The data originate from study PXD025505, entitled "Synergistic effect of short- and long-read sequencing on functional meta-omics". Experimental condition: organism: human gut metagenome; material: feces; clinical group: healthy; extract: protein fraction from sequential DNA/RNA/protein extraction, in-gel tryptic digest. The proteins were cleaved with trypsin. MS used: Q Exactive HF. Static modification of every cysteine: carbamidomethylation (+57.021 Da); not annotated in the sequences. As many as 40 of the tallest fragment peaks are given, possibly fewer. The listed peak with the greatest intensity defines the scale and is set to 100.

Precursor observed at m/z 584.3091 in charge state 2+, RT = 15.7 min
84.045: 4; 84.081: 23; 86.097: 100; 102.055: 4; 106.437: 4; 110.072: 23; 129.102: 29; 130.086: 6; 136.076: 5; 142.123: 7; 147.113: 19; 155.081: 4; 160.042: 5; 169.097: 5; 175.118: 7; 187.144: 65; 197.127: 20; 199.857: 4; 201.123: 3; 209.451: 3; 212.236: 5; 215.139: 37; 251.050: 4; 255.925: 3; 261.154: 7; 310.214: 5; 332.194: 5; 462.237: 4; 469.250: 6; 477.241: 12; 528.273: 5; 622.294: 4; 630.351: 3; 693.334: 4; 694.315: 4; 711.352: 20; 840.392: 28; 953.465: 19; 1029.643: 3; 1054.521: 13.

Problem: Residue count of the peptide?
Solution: Residues: 10.

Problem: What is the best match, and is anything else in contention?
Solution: {"ITLENQHANK": "99%"}

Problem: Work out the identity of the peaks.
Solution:
84.045: Imm-E-H2O
84.081: Imm-K-NH3
86.097: Imm-L/I
102.055: Imm-E
110.072: Imm-H
129.102: y1-H2O
130.086: y1-NH3
147.113: y1
187.144: a2
197.127: b2-H2O
215.139: b2
261.154: y2
310.214: b3-H2O
332.194: y3
469.250: y4
477.241: y8 2+
694.315: y6-NH3
711.352: y6
840.392: y7
953.465: y8
1054.521: y9

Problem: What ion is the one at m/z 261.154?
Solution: m/z 261.154 = y2; the last 2 residues (NK), charge 1+.

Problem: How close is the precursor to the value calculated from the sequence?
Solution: From the calculated m/z, 584.3095, an error of -0.6 ppm follows.